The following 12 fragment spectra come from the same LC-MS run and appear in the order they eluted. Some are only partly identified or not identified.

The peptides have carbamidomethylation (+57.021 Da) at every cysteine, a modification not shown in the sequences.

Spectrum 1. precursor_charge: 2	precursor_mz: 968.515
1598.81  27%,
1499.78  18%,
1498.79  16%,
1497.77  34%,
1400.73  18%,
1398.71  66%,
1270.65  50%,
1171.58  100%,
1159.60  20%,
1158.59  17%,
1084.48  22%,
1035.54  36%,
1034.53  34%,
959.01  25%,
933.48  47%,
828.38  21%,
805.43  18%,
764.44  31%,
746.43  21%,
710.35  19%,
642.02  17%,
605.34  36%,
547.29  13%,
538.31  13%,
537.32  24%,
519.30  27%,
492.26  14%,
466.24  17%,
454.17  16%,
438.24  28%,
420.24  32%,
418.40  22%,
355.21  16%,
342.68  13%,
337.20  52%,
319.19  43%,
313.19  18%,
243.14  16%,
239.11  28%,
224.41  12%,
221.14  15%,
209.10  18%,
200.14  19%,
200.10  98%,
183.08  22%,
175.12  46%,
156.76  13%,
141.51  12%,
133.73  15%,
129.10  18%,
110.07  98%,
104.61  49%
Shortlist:
1. KAHTVQVHTGAAELGPYR via the M+1 peak | high
Intensity explained: 70%
Bond coverage: 11 of 17
Organism: Bordetella bronchiseptica
Ion assignments: 110.07 H immonium | 175.12 y(1) | 200.10 GAA internal | 200.14 b(2) | 209.10 AH internal | 239.11 HT internal | 243.14 EL internal | 319.19 b(3)-H2O | 337.20 b(3) | 420.24 b(4)-H2O | 438.24 b(4) | 466.24 HTVQ internal | 492.26 y(4) | 519.30 b(5)-H2O | 537.32 b(5) | 605.34 y(5) | 746.43 b(7)-H2O | 764.44 b(7) | 933.48 y(9) | 959.01 p-H2O(2+) | 1034.53 y(10) | 1035.54 y(10) M+1 | 1171.58 y(11) | 1270.65 y(12) | 1398.71 y(13) | 1497.77 y(14) | 1598.81 y(15)

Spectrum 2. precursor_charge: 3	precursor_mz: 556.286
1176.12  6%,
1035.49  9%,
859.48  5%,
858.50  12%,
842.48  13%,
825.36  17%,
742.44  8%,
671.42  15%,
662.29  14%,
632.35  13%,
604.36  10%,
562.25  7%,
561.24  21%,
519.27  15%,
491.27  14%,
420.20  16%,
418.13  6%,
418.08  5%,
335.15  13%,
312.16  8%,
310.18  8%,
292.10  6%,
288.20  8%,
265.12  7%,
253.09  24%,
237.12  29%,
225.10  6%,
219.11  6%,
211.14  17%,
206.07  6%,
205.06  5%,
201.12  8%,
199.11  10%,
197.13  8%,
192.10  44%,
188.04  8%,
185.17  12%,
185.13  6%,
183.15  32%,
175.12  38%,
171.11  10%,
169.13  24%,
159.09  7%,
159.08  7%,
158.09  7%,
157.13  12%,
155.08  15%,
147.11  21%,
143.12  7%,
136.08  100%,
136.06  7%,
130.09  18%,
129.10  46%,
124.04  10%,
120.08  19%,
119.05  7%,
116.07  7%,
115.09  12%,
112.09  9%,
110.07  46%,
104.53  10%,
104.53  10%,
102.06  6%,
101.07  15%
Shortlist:
1. KGD(-h2o)HVIPLYTPECR | fairly high
Intensity explained: 39%
Bond coverage: 8 of 13
Organism: Bordetella bronchiseptica
Ion assignments: 102.06 E immonium | 110.07 H immonium | 112.09 R-NH3 immonium | 136.08 Y immonium | 158.09 y(1)-NH3 | 175.12 y(1) | 292.10 GD(-h2o)H internal | 335.15 y(2) | 420.20 b(4) | 491.27 a(5) | 519.27 b(5) | 561.24 y(4) | 604.36 a(6) | 632.35 b(6) | 662.29 y(5) | 825.36 y(6) | 842.48 b(8) | 1035.49 y(8)

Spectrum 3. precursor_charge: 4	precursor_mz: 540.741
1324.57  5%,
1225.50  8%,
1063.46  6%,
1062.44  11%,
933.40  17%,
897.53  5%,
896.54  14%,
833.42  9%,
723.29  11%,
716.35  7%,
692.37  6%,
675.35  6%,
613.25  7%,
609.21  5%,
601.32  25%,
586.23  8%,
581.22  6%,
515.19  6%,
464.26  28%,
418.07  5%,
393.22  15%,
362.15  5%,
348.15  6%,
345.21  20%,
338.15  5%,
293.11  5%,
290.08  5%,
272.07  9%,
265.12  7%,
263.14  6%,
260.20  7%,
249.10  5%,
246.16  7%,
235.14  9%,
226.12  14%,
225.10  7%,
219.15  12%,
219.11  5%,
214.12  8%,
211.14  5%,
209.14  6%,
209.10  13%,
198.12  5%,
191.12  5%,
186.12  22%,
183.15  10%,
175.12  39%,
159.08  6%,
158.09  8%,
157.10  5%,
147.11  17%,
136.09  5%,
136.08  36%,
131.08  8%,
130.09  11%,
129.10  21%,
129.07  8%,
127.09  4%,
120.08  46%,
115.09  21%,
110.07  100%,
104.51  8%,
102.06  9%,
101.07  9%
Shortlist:
1. LPQCEAHVYEGCDHAFAR | high
Intensity explained: 65%
Bond coverage: 11 of 17
Organism: Bordetella bronchiseptica
Ion assignments: 101.07 Q immonium | 102.06 E immonium | 110.07 H immonium | 120.08 F immonium | 136.08 Y immonium | 158.09 y(1)-NH3 | 175.12 y(1) | 183.15 a(2) | 191.12 AF-CO internal | 198.12 PQ-CO internal | 209.10 AH internal | 211.14 b(2) | 219.11 AF internal | 226.12 PQ internal | 235.14 VY-CO internal | 246.16 y(2) | 263.14 VY internal | 265.12 YE-CO internal | 272.07 CE-H2O internal | 290.08 CE internal | 293.11 YE internal | 338.15 EAH internal | 393.22 y(3) | 464.26 y(4) | 515.19 PQCE internal | 586.23 PQCEA internal | 601.32 y(5) | 613.25 y(10)(2+) | 716.35 y(6) | 723.29 PQCEAH internal | 933.40 y(8) | 1062.44 y(9) | 1225.50 y(10) | 1324.57 y(11)

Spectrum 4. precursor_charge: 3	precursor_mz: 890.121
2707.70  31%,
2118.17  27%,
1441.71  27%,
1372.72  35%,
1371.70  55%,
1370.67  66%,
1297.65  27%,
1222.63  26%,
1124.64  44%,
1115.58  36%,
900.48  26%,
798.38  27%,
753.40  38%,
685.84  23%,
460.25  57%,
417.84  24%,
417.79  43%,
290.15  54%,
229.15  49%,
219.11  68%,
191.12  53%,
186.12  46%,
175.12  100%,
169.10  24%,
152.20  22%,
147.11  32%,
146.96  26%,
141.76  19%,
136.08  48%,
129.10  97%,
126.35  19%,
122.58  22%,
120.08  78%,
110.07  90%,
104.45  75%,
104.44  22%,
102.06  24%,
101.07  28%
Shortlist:
1. AFAAGKPNGQGGVAAPSANTFGHVSPTR via the M+1 peak | fairly high
Intensity explained: 50%
Bond coverage: 8 of 27
Organism: Bordetella bronchiseptica
Ion assignments: 101.07 Q immonium | 110.07 H immonium | 120.08 F immonium | 169.10 AP internal | 175.12 y(1) | 186.12 GK internal | 191.12 a(2) | 219.11 b(2) | 290.15 b(3) | 460.25 y(4) | 685.84 y(13)(2+) | 753.40 y(7) | 900.48 y(8) | 1297.65 b(15) | 1370.67 y(13) | 1441.71 y(14)

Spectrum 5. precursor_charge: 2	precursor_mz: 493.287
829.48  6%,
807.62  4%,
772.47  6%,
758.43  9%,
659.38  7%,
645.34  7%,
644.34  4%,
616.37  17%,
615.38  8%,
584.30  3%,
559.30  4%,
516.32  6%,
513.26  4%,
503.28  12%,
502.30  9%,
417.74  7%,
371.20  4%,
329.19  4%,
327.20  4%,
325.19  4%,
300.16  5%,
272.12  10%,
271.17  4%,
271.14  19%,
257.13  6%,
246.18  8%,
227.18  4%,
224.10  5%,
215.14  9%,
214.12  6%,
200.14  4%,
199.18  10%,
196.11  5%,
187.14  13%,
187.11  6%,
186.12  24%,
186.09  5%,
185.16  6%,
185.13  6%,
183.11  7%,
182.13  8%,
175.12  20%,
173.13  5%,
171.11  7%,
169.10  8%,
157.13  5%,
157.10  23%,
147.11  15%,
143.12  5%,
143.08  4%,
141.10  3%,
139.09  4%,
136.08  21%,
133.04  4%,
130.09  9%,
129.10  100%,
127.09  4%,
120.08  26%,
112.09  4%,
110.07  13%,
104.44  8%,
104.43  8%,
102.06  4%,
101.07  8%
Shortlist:
1. GVNVLAN(deam)AVK | low
2. GVN(deam)VLANAVK | very low
Too few site-determining ions to place the modification firmly.
Organism: Bordetella bronchiseptica
Ion assignments, taking the likeliest candidate: 129.10 a(2) | 130.09 y(1)-NH3 | 139.09 b(2)-H2O | 147.11 y(1) | 157.10 b(2) | 246.18 y(2) | 271.14 b(3) | 300.16 LAN(deam) internal | 327.20 NVL internal | 371.20 LAN(deam)A internal | 503.28 y(5) | 616.37 y(6) | 829.48 y(8)

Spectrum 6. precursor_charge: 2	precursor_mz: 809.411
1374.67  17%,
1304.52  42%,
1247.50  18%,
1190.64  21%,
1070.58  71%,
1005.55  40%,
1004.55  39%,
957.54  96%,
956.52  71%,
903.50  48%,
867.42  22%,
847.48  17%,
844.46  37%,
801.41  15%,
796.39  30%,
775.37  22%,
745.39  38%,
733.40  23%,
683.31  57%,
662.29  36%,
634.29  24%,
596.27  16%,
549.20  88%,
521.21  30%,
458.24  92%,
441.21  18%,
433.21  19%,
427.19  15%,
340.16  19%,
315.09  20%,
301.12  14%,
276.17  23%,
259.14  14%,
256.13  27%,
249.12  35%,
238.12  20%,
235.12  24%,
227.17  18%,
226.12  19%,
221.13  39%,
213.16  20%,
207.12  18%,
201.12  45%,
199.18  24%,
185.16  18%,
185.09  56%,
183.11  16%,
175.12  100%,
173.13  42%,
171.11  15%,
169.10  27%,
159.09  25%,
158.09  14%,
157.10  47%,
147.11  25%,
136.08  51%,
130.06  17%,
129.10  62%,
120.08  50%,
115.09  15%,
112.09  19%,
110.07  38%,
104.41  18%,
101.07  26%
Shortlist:
1. SPAGNWTGLFKPGER via the M+1 peak | high
Intensity explained: 33%
Bond coverage: 8 of 14
Organism: Bordetella bronchiseptica
Ion assignments: 112.09 R-NH3 immonium | 120.08 F immonium | 157.10 a(2) | 158.09 y(1)-NH3 | 159.09 W immonium | 175.12 y(1) | 185.09 b(2) | 226.12 PAG internal | 238.12 b(3)-H2O | 256.13 b(3) | 340.16 PAGN internal | 427.19 b(5) | 441.21 y(4)-NH3 | 458.24 y(4) | 733.40 y(6) | 903.50 y(8) | 1004.55 y(9) | 1005.55 y(9) M+1 | 1190.64 y(10)

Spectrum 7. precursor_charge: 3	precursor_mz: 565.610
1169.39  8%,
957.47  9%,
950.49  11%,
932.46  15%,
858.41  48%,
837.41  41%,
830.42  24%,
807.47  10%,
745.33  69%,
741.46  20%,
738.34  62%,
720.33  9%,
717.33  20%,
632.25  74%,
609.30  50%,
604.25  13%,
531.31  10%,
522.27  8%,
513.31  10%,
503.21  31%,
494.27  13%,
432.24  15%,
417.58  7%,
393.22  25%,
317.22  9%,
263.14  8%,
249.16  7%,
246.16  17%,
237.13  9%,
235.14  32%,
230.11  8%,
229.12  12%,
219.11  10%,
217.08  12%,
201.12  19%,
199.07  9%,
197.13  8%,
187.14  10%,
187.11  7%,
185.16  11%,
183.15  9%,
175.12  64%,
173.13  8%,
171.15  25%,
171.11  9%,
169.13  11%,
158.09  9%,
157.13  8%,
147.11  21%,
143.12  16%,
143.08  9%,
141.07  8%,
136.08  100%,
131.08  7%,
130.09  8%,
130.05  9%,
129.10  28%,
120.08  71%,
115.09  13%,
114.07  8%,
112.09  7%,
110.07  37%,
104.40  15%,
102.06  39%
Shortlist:
1. RGCD(me)ELLVESEFAR | medium
2. R(me)GCDELLVESEFAR | very low
Too few site-determining ions to place the modification firmly.
Organism: Bordetella bronchiseptica
Ion assignments, taking the likeliest candidate: 102.06 E immonium | 112.09 R-NH3 immonium | 120.08 F immonium | 158.09 y(1)-NH3 | 175.12 y(1) | 199.07 ES-H2O internal | 217.08 ES internal | 219.11 FA internal | 246.16 y(2) | 393.22 y(3) | 503.21 b(4) | 522.27 y(4) | 604.25 a(5) | 609.30 y(5) | 632.25 b(5) | 717.33 a(6) | 720.33 y(6)-H2O | 738.34 y(6) | 745.33 b(6) | 830.42 a(7) | 837.41 y(7) | 858.41 b(7) | 950.49 y(8)

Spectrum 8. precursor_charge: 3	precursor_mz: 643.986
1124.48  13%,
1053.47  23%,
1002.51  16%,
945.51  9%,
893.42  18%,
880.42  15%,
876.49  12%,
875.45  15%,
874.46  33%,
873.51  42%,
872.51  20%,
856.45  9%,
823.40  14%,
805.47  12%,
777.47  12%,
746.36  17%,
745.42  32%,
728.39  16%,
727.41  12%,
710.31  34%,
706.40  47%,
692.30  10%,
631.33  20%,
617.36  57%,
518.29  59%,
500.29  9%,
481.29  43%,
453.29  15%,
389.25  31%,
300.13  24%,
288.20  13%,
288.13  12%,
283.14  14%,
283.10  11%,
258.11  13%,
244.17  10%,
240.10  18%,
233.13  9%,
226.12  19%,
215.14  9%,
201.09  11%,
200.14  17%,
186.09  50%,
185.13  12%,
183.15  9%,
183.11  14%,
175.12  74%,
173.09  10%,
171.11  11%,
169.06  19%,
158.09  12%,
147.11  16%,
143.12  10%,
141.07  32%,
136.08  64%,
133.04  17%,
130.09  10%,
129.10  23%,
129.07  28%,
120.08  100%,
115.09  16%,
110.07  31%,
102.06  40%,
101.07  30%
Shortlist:
1. RPNIPQVACFDTAFHR via the M+1 peak | fairly high
Intensity explained: 34%
Bond coverage: 8 of 15
Organism: Bordetella bronchiseptica
Ion assignments: 101.07 Q immonium | 110.07 H immonium | 120.08 F immonium | 133.04 C(cam) immonium | 158.09 y(1)-NH3 | 175.12 y(1) | 453.29 a(4) | 481.29 b(4) | 631.33 y(5) | 706.40 b(6) | 746.36 y(6) | 777.47 a(7) | 805.47 b(7) | 876.49 b(8) | 893.42 y(7) | 1053.47 y(8) | 1124.48 y(9)

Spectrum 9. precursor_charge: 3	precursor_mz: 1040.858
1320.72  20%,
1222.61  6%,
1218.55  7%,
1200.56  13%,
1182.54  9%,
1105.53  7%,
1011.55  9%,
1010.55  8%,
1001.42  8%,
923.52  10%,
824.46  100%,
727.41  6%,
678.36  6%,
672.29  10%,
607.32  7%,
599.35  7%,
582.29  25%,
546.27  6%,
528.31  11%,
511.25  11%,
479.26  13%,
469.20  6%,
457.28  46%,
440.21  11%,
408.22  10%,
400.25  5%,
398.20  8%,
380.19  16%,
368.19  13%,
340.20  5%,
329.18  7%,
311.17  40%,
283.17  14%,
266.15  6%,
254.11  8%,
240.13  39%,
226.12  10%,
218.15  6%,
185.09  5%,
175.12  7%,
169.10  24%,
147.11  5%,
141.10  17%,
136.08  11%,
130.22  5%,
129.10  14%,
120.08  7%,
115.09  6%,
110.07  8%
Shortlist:
1. ADANGTAASSTASIPSSPAAAPAAASVPGAAAPAAAK via the M+1 peak | fairly high
Intensity explained: 67%
Bond coverage: 12 of 36
Organism: Bordetella bronchiseptica
Ion assignments: 129.10 y(1)-H2O | 147.11 y(1) | 218.15 y(2) | 226.12 PGA internal | 240.13 PAA internal | 311.17 PAAA internal | 329.18 AASV internal | 368.19 PGAAA internal | 398.20 PAAAS internal | 408.22 PAAAP internal | 440.21 PSSPA internal | 457.28 y(5) | 479.26 PAAAPA internal | 511.25 PSSPAA internal | 528.31 y(6) | 599.35 y(7) | 672.29 b(8) | 727.41 y(9) | 824.46 y(10) | 923.52 y(11) | 1001.42 b(12)-NH3 | 1010.55 y(12) | 1011.55 y(12) M+1 | 1200.56 b(14)-H2O | 1218.55 b(14) | 1320.72 y(16)

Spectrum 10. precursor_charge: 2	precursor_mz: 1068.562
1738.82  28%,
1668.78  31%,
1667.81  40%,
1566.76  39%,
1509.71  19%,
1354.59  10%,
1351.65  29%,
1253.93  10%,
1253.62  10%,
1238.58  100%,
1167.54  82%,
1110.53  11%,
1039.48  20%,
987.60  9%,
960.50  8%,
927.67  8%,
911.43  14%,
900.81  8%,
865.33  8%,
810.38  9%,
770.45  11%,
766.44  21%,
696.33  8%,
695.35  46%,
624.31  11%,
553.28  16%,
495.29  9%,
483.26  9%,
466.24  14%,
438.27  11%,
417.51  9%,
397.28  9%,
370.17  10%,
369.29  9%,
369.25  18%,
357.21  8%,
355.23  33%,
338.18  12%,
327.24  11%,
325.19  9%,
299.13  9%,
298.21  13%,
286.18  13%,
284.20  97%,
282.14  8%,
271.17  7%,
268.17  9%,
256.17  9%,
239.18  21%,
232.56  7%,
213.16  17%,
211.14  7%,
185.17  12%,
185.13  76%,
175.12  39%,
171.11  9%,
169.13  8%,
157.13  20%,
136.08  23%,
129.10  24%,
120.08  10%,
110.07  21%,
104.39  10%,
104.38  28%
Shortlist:
1. IAVLATGGTIAGAQTDAASGAYR via the M+1 peak | high
Intensity explained: 68%
Bond coverage: 19 of 22
Organism: Bordetella bronchiseptica
Ion assignments: 136.08 Y immonium | 157.13 a(2) | 171.11 AV internal | 175.12 y(1) | 185.13 b(2) | 185.17 VL-CO internal | 213.16 VL internal | 268.17 LAT-H2O internal | 284.20 b(3) | 286.18 LAT internal | 338.18 y(2) | 355.23 AVLA internal | 397.28 b(4) | 466.24 y(4) | 553.28 y(5) | 624.31 y(6) | 695.35 y(7) | 766.44 b(9)-H2O | 810.38 y(8) | 911.43 y(9) | 1039.48 y(10) | 1110.53 y(11) | 1167.54 y(12) | 1238.58 y(13) | 1351.65 y(14) | 1509.71 y(16) | 1566.76 y(17) | 1667.81 y(18) | 1738.82 y(19)

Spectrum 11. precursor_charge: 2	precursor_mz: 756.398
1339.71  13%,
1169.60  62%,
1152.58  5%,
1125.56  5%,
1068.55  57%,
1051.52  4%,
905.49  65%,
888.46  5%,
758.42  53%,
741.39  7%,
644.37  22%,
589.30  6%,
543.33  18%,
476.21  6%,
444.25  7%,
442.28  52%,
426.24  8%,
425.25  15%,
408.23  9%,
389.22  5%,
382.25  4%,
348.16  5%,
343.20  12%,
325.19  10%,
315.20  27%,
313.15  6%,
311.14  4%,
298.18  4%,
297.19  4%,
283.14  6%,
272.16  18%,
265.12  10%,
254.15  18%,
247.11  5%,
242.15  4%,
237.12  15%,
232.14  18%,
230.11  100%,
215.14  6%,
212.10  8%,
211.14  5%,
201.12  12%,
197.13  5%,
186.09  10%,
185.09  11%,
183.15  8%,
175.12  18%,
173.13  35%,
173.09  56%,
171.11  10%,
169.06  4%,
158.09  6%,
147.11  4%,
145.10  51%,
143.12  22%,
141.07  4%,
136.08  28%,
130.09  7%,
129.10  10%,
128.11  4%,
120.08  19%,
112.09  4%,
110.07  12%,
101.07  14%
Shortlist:
1. TAGLTYFNTTPIGR | high
Intensity explained: 83%
Bond coverage: 11 of 13
Organism: Bordetella bronchiseptica
Ion assignments: 112.09 R-NH3 immonium | 120.08 F immonium | 136.08 Y immonium | 143.12 GL-CO internal | 145.10 a(2) | 158.09 y(1)-NH3 | 171.11 GL internal | 173.09 b(2) | 175.12 y(1) | 183.15 PI-CO internal | 197.13 LT-H2O internal | 211.14 PI internal | 212.10 b(3)-H2O | 215.14 LT internal | 230.11 b(3) | 232.14 y(2) | 237.12 TY-CO internal | 242.15 AGL internal | 247.11 TY-H2O internal | 254.15 GLT-H2O internal | 265.12 TY internal | 272.16 GLT internal | 283.14 YF-CO internal | 311.14 YF internal | 315.20 a(4) | 325.19 b(4)-H2O | 343.20 b(4) | 425.25 y(4)-NH3 | 426.24 b(5)-H2O | 442.28 y(4) | 444.25 b(5) | 543.33 y(5) | 589.30 b(6)-H2O | 644.37 y(6) | 741.39 y(7)-NH3 | 758.42 y(7) | 888.46 y(8)-NH3 | 905.49 y(8) | 1051.52 y(9)-NH3 | 1068.55 y(9) | 1169.60 y(10) | 1339.71 y(12)

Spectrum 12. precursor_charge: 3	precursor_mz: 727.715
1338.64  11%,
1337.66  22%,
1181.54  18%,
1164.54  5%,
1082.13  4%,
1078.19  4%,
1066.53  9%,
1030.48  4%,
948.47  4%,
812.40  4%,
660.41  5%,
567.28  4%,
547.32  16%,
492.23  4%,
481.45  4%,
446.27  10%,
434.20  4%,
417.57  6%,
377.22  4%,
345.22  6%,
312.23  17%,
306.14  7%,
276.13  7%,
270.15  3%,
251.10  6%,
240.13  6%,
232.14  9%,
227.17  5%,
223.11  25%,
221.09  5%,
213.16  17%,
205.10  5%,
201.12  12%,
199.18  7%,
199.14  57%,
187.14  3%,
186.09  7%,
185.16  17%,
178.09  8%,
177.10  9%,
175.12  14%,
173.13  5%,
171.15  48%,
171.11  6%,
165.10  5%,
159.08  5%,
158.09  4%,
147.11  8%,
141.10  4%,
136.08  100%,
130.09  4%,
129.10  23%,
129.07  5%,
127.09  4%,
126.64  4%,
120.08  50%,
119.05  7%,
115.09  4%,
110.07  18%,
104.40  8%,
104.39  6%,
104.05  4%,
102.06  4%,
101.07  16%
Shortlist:
1. VVIVTGFQGVDD(-h2o)DGHITTLGR | low
2. VVIVTGFQGVDDD(-h2o)GHITTLGR | low
Too few site-determining ions to place the modification firmly.
Organism: Bordetella bronchiseptica
Ion assignments, taking the likeliest candidate: 101.07 Q immonium | 110.07 H immonium | 120.08 F immonium | 158.09 y(1)-NH3 | 159.08 TG internal | 171.11 LG internal | 171.15 a(2) | 173.13 VT-CO internal | 175.12 y(1) | 177.10 GF-CO internal | 185.16 VI-CO internal | 186.09 QG internal | 199.14 b(2) | 201.12 VT internal | 205.10 GF internal | 213.16 VI internal | 232.14 y(2) | 276.13 FQ internal | 306.14 TGF internal | 312.23 b(3) | 345.22 y(3) | 434.20 TGFQ internal | 446.27 y(4) | 547.32 y(5) | 660.41 y(6) | 1066.53 y(10) | 1164.54 y(11)-NH3 | 1181.54 y(11) | 1337.66 y(13)

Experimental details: Source organism: Bordetella bronchiseptica. Recorded for this sample: material: cells; medium: Stainer-Scholte medium. The proteins were cleaved with trypsin. The peptides were measured on Q Exactive.